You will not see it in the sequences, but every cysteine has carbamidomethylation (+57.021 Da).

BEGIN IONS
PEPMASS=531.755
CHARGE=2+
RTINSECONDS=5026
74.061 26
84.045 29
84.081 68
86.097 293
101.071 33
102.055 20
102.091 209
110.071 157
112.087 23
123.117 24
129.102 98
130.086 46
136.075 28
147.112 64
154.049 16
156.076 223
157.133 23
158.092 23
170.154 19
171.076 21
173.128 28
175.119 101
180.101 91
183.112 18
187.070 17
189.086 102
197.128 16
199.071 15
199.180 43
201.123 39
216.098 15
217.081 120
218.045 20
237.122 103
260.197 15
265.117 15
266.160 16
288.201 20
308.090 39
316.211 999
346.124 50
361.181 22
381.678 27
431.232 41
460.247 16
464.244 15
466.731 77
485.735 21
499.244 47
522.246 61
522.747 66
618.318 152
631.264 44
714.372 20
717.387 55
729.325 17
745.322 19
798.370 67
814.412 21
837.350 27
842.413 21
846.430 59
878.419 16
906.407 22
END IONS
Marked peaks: {"74.061": "imm(T)", "84.045": "imm(E-H2O)", "102.055": "imm(E)", "112.087": "imm(R-NH3)", "158.092": "y1-NH3", "175.119": "y1", "189.086": "a2", "199.071": "b2-H2O", "217.081": "b2", "346.124": "b3", "361.181": "y3", "460.247": "y4", "522.747": "p-H2O^2+", "618.318": "y6", "717.387": "y7", "846.430": "y8"}
Potential peptides:
1) SEEVGTVGER, probability 99%
Modifications: none | Elemental formula: C42H71N13O19 | Calculated monoisotopic mass: 1061.4989 Da | Intensity explained: 21% | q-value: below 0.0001 | Source protein: SERPINE1 mRNA-binding protein 1 isoform X1 (serbp1b, E7EYQ0) | Location: 300-309 | Organism: Danio rerio

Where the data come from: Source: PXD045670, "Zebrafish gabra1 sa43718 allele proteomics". The sample comes from Danio rerio. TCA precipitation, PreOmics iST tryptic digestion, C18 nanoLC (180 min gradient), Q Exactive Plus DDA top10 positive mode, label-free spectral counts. Conditions of this sample: material: whole brain homogenate. The protease here was trypsin.